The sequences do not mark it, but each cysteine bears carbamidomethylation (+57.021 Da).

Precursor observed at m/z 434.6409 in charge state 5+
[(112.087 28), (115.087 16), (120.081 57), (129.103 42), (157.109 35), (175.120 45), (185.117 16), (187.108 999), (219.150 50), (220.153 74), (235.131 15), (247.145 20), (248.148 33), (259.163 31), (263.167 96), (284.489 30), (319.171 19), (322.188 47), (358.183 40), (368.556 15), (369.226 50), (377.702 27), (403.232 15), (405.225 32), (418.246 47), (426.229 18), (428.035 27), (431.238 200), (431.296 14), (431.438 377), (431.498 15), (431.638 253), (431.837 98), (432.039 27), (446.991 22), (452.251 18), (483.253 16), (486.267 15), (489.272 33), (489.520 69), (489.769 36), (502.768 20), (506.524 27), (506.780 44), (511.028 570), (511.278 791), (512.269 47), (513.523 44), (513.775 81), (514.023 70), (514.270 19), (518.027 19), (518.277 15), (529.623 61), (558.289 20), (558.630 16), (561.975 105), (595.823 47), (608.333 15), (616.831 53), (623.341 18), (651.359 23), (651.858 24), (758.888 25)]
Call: KSNRPPTRPIGGGPGGDRPPR (prob. 0.90)
Modified residues: none
Explained intensity: 30%
Cleavages seen: 9 of 20
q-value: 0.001
Order taken from the database: K1-R4, P6-R8, P9-G11, G15-D17
Interpreted peaks: 175.120 = y1 +R, 369.226 = y3 +PP, 185.117 = y3++, 263.167 = y4++ +R, 377.702 = y7++ +GGD, 426.229 = y8++ +P, 284.489 = y8+++, 483.253 = y10++ +GG, 616.831 = y13++ +PIG, 529.623 = y16+++ +PTR, 561.975 = y17+++ +P, 157.109 = y1-H2O, 235.131 = b4-NH3++, 651.359 = b13-NH3++, 431.238 = precursor-NH3^5, 112.087 = imm. R-NH3, 431.438 = precursor-NH3^5 isotope, 431.638 = precursor-NH3^5 2nd isotope, 431.837 = precursor-NH3^5 3rd isotope, 651.858 = b13-NH3++ isotope

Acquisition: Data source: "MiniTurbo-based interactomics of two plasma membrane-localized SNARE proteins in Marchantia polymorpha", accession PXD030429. Sample from Marchantia polymorpha. The enzyme used for digestion was trypsin. Instrument: Q Exactive (fragmentation by HCD).